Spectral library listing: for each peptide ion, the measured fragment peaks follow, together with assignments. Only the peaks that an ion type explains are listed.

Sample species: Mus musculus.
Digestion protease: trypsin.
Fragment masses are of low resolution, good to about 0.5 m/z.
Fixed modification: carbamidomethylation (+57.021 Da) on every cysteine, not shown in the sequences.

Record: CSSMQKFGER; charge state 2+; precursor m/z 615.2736
133.0 44 a(1)+
157.0 20 y(1)-H2O+
158.0 23 y(1)-NH3+
175.1 53 y(1)+
220.0 100 a(2)+
230.0 31 b(2)-H2O+
248.0 40 b(2)+
317.1 30 b(3)-H2O+
334.9 58 b(3)+
361.0 27 y(3)+
508.2 95 y(4)+
576.1 15 b(5)-H2O+
594.2 34 b(5)+
636.3 48 y(5)+
637.2 25 y(5)+ isotope
764.4 60 y(6)+
895.4 28 y(7)+
896.3 19 y(7)+ isotope
982.5 71 y(8)+
983.4 34 y(8)+ isotope
Confidence: very high, 99%

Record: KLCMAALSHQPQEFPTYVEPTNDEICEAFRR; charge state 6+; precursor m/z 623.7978
175.1 28 y(1)+
419.8 25 y(6)++
461.2 19 y(3)-NH3+
476.2 30 y(7)++
533.3 27 b(4)+
540.8 43 y(8)++
570.8 39 b(10)++
598.3 46 y(9)++
604.4 30 b(5)+
655.3 58 y(10)++
675.3 37 b(6)+
683.4 32 b(12)++
705.8 26 y(11)++
747.8 93 b(13)++
754.4 100 y(12)++
818.8 20 y(13)++
821.4 63 b(14)++ or y(6)-NH3+
868.4 21 y(14)++
950.4 29 y(15)++
1000.9 21 y(16)++
1140.6 32 b(10)+
1141.6 23 b(10)+ isotope
Confidence: very high, 99%